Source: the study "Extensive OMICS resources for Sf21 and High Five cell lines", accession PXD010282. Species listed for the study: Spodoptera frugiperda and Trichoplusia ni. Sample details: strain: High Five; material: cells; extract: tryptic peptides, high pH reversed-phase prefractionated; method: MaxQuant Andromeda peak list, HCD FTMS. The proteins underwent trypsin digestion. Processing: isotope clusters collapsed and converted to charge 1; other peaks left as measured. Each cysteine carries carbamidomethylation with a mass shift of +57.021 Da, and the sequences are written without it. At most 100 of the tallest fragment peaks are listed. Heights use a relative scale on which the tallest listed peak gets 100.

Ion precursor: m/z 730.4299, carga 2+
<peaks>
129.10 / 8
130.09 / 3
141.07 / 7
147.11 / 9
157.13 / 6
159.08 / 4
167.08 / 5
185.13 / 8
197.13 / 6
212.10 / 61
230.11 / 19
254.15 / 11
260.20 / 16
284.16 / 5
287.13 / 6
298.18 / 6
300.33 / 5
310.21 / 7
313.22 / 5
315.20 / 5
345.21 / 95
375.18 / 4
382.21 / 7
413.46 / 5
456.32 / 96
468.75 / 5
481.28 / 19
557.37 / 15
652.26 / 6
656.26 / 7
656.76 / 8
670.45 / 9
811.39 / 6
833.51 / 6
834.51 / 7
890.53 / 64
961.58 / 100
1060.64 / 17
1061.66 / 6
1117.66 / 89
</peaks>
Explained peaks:
| m/z | ion |
|---|---|
| 147.11 | y1+ +K |
| 260.20 | y2+ +L |
| 456.32 | y4+ +PV |
| 557.37 | y5+ +T |
| 670.45 | y6+ +L |
| 833.51 | y7+ +Y |
| 890.53 | y8+ +G |
| 961.58 | y9+ +A |
| 1060.64 | y10+ +V |
| 1117.66 | y11+ +G |
| 159.08 | b2+ +GT |
| 230.11 | b3+ +A |
| 129.10 | y1-H2O+ |
| 130.09 | y1-NH3+ |
| 141.07 | b2-H2O+ |
| 212.10 | b3-H2O+ |
| 382.21 | b5-H2O+ |
| 481.28 | b6-H2O+ |
| 157.13 | int AL-CO |
| 185.13 | int AL |
| 197.13 | int PV |
| 298.18 | int TPV |
| 310.21 | int PVL |
Proposed peptide: GTALGVAGYLTPVLK
Probability correct: 99%
Modifications: none | Calculated monoisotopic mass: 1458.8446 Da | Error: +0.4 ppm | Matched intensity: 75% | Measured neutral mass: 1458.845 Da | Order not fixed by the main ion series: G1-T2, P12-V13